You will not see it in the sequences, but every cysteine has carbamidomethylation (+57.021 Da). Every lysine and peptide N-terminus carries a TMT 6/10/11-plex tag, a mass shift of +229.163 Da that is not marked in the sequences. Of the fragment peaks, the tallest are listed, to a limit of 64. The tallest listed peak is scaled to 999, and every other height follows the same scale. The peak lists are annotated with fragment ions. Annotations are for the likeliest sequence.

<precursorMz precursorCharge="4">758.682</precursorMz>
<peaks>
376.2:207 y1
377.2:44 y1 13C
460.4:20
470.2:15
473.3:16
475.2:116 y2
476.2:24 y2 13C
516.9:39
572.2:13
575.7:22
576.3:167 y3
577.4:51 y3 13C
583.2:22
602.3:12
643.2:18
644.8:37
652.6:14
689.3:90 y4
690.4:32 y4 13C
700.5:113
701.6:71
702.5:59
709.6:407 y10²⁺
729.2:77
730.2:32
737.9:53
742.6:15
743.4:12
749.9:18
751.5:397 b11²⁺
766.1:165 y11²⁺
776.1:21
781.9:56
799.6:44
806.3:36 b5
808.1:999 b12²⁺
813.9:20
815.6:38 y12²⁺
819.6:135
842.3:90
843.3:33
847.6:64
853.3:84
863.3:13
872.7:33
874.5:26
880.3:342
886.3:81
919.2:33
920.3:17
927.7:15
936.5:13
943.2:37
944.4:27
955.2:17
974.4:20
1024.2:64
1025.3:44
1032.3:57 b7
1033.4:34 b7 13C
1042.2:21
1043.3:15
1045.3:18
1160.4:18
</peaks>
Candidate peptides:
* DQVAYLIQQNVIPPFCNLLTVK	99%
Modified residues: only the fixed ones
Elemental formula: C134[13C]8H229N31[15N]2O37S
Calculated monoisotopic mass: 3030.6982 Da
Matched intensity: 58%
Stretches of unproven order: D1-Y5, Q8-N10, P13-L18

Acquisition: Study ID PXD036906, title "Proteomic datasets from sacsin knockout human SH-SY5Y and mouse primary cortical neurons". Species: Mus musculus. Digested with trypsin. Ion dissociation was performed by CID. The fragment scans are low resolution (about ±0.5 m/z).